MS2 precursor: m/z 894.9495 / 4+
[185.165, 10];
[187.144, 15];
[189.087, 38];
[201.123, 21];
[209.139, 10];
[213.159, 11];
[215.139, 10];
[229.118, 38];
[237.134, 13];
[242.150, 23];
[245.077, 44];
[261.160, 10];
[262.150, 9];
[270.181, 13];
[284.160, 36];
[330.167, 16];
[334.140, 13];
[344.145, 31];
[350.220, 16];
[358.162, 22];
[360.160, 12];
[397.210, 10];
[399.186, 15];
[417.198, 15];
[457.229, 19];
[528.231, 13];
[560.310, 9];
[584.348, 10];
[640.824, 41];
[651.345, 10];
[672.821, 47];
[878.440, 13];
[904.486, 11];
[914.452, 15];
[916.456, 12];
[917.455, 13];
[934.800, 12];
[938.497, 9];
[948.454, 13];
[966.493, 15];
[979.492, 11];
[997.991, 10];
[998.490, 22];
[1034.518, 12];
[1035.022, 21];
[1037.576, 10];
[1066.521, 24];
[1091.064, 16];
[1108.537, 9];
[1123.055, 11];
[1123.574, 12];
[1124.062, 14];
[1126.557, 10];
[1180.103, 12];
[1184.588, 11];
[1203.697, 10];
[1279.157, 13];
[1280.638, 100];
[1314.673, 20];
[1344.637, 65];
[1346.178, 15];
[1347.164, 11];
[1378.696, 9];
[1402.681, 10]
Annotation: 914.452 = y7, 1344.637 = y11, 672.821 = y11(2+), 948.454 = y16(2+), 997.991 = y17(2+) +V, 1066.521 = y18(2+) +H, 1123.055 = y19(2+) +L, 1346.178 = y23(2+), 189.087 = b2 +ST, 417.198 = b4 +LD, 584.348 = y5-CH4SO, 979.492 = y8-CH4SO, 1126.557 = y9-CH4SO, 1280.638 = y11-CH4SO, 640.824 = y11-CH4SO(2+), 916.456 = y16-CH4SO(2+), 1034.518 = y18-CH4SO(2+), 1091.064 = y19-CH4SO(2+), 284.160 = b3-H2O, 399.186 = b4-H2O, 528.231 = b5-H2O, 330.167 = TLD internal, 334.140 = ADF internal, 344.145 = DEV internal, 350.220 = LHV internal, 358.162 = LDE internal, 457.229 = LDEV internal, 998.490 = y17(2+)+i, 1035.022 = y18-CH4SO(2+)+i
Top candidate: STLDEVLQADFLLHVIDVSHPGFEEHM[Oxidation]QVVR, probability 0.90
Modified residues: oxidation on M27
Molecular formula: C159H246N42O50S
Protein match: GTPase HflX (hflX, Q8KCN0)
Taxon: Chlorobaculum tepidum

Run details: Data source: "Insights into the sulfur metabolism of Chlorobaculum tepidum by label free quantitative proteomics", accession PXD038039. Source species: Chlorobaculum tepidum TLS. Recorded for this sample: material: whole cell lysate; time: 20 hours post incubation. Cleavage enzyme: trypsin. Spectra were acquired by HCD fragmentation.